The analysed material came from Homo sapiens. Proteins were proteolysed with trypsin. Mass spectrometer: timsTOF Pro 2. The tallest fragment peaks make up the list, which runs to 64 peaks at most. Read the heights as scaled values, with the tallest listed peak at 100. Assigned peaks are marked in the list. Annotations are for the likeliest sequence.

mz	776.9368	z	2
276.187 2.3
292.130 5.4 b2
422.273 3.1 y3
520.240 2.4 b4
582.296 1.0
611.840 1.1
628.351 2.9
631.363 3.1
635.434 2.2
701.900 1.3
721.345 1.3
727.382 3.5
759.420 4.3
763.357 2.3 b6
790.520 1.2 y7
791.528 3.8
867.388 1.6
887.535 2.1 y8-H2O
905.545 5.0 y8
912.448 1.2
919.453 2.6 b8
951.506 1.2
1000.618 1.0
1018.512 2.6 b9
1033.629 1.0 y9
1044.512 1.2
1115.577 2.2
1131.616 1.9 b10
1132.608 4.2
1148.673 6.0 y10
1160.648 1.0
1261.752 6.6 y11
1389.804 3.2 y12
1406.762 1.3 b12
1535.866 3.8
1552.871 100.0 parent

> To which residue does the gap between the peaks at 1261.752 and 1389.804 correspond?
Spacing 128.052 -> glutamine (Q), residue mass 128.059.

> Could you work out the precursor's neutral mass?
1551.859 Da, found by subtracting 1.00728 from the m/z and multiplying the difference by 2.

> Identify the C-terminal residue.
K, that is, lysine.

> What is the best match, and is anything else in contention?
YQLDKDGVVLFKK
Match confidence: 0.99

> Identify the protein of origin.
Protein disulfide-isomerase (P4HB, P07237), residues 196 to 208.